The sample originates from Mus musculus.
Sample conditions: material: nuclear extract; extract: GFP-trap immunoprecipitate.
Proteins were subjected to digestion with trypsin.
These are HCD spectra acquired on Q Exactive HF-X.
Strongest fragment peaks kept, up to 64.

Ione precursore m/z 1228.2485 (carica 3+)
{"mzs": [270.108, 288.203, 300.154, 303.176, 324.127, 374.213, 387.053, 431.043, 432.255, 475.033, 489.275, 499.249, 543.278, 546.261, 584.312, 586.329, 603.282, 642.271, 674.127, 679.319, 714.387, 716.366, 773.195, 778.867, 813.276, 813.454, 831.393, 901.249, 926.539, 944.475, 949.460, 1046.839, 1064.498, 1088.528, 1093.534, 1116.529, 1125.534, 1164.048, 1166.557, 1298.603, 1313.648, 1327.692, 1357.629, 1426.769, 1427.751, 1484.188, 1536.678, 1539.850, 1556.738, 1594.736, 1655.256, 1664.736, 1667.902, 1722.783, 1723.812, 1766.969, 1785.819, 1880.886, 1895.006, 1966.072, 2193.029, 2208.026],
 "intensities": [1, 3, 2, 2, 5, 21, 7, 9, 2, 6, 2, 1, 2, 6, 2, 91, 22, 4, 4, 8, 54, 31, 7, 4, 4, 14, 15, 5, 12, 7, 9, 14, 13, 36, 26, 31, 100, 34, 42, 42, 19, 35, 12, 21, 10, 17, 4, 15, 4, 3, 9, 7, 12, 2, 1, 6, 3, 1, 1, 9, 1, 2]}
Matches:
1. ADLMDRLQAALDNEAGGRPAMEPGN[+0.9840]GSLDLGGDAAGR (prob. 90%)
Modified residues: deamidation on N25 | Precursor mass error: +3.4 ppm | Bonds covered: 13 of 36 | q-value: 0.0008 | Protein's organism: Mus musculus | Observed mass: 3681.724 Da | Order not fixed by the main ion series: A1-L3, M4-D12, N13-E14, A15-R18, P19-E22, P23-N25, G26-S27, G32-D33, A35-R37
Assignments:
303.176	y3 +AGR
374.213	y4 +A
546.261	y6 +GD
603.282	y7 +G
716.366	y8 +L
831.393	y9 +D
944.475	y10 +L
1088.528	y12 +GS
1357.629	y15 +PGN[+0.9840]
679.319	y15^2
300.154	b3 +ADL
1313.648	b12
1556.738	b14 +NE
778.867	b14^2
949.460	b18^2
1484.188	b29^2
1655.256	b33^2
1723.812	b17-H2O
1880.886	b18-NH3
270.108	int(PGN[+0.9840])